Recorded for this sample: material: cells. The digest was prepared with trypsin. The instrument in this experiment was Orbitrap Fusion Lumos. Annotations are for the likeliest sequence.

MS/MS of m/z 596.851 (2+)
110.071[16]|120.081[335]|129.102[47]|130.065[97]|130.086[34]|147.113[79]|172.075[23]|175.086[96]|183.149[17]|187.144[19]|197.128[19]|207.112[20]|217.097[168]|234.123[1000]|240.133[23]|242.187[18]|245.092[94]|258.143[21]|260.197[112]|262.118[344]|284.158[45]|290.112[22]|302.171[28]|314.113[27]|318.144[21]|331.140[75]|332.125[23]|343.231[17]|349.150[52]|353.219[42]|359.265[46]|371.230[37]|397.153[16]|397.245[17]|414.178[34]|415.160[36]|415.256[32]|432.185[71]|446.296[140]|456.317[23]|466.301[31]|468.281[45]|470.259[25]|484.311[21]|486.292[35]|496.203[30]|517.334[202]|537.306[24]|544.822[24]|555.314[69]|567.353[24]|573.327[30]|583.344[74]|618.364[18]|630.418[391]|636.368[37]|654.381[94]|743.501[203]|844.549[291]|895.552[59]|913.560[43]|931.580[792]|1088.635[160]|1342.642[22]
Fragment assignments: 147.113 y(1) +K, 260.197 y(2) +L, 630.418 y(5) +ELK, 743.501 y(6) +L, 844.549 y(7) +T, 931.580 y(8) +S, 262.118 b(2) +FN, 349.150 b(3) +S, 129.102 y(1)-H2O, 130.086 y(1)-NH3, 242.187 y(2)-H2O, 245.092 b(2)-NH3, 331.140 b(3)-H2O, 332.125 b(3)-NH3, 432.185 b(4)-H2O, 234.123 a(2), 284.158 int STL-H2O, 302.171 int STL, 353.219 int ELK-H2O, 371.230 int ELK, 484.311 int LELK, 120.081 F immonium
Proposed peptides: {"FNSTLELKLK": "75%", "something else": "25%"}